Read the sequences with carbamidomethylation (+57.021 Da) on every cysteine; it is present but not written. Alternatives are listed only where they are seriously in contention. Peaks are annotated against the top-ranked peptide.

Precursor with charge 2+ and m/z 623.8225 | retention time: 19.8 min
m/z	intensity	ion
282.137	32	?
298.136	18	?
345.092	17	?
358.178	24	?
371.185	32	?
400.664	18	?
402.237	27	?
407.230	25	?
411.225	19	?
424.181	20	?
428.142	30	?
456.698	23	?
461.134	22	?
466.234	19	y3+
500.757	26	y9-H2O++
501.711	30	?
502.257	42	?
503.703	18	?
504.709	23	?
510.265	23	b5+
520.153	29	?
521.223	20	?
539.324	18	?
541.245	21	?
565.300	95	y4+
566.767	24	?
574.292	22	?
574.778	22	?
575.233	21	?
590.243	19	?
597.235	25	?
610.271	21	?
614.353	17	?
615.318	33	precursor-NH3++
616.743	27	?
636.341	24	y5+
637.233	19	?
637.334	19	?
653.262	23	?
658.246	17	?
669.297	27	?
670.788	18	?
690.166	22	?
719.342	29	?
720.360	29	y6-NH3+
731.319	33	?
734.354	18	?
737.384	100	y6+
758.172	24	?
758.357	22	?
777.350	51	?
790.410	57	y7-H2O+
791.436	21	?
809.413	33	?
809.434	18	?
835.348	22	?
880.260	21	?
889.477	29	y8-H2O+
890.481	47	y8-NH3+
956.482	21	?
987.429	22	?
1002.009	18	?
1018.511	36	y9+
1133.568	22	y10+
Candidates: {"LDQ(-17.03)VATAVYQR": "55%"}
Measured neutral mass: 1245.630 Da

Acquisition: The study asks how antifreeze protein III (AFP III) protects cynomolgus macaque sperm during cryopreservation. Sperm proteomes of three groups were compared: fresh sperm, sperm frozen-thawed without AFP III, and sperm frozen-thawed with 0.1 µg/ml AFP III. The sample: organism: Macaca fascicularis; material: sperm. Proteins were subjected to digestion with trypsin. Acquisition was done on timsTOF Pro.